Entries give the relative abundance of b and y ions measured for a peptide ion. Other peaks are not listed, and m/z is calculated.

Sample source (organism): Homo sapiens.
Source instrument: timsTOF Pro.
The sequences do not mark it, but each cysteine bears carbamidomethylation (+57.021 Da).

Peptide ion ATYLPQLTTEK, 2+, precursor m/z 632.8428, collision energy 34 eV
276.155 8 y2
336.155 14 b3
377.203 13 y3
449.239 11 b4
478.251 22 y4
591.335 22 y5
719.393 21 y6
816.446 100 y7
929.530 9 y8
1092.594 20 y9
1193.641 9 y10

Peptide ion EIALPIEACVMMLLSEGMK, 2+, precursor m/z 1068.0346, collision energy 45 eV
314.171 92 b3
427.255 31 b4
464.217 47 y4
551.249 86 y5
637.392 57 b6
664.333 60 y6
777.417 100 y7
837.472 56 b8
908.458 78 y8
1039.498 67 y9
1369.635 10 y12
1498.677 49 y13

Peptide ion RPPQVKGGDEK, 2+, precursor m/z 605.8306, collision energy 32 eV
276.155 22 y2
391.182 34 y3
505.225 21 y5
860.447 24 y8
957.500 100 y9

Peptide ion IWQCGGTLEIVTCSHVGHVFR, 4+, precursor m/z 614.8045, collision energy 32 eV
300.171 23 b2
322.187 32 y2
421.256 43 y3
428.229 23 b3
549.767 63 y9 2+
558.315 33 y4
588.260 32 b4
600.291 34 y10 2+
615.336 100 y5
649.825 85 y11 2+
706.367 18 y12 2+
714.405 48 y6
770.888 40 y13 2+
803.350 47 b7
851.464 39 y7
916.435 23 b8
938.495 37 y8
1045.477 27 b9
1298.642 36 y11

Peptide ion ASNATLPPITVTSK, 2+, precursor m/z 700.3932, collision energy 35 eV
273.119 100 b3
445.204 51 b5
535.309 54 y5
558.288 46 b6
648.393 30 y6
745.445 55 y7
842.498 23 y8
955.582 45 y9
966.525 47 b10
1056.630 48 y10
1127.667 16 y11

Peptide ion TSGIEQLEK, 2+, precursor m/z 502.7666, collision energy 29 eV
246.108 22 b3
389.239 24 y3
517.298 37 y4
616.294 17 b6
646.341 100 y5
759.425 58 y6
816.446 60 y7
903.478 50 y8

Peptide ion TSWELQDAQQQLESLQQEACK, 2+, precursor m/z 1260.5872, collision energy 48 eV
504.209 77 b4
763.340 35 y6
860.378 100 b7
963.456 19 y8
1187.533 67 b10
1315.591 62 b11
1557.718 32 b13

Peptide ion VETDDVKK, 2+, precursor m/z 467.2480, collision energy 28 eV
275.208 49 y2
374.276 41 y3
489.303 51 y4
560.220 48 b5
604.330 100 y5
705.378 74 y6
787.383 60 b7
834.420 10 y7

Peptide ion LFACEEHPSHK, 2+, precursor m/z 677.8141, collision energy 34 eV
261.160 71 b2
371.204 77 y3
468.257 74 y4
605.315 45 y5
621.270 100 b5
734.358 60 y6
750.313 40 b6
863.401 50 y7
887.372 67 b7
1023.431 22 y8
1094.468 64 y9
1241.537 50 y10

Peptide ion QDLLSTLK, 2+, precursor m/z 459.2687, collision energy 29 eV
244.093 49 b2
260.197 59 y2
361.245 100 y3
448.277 75 y4
561.361 57 y5
674.445 21 y6
789.472 52 y7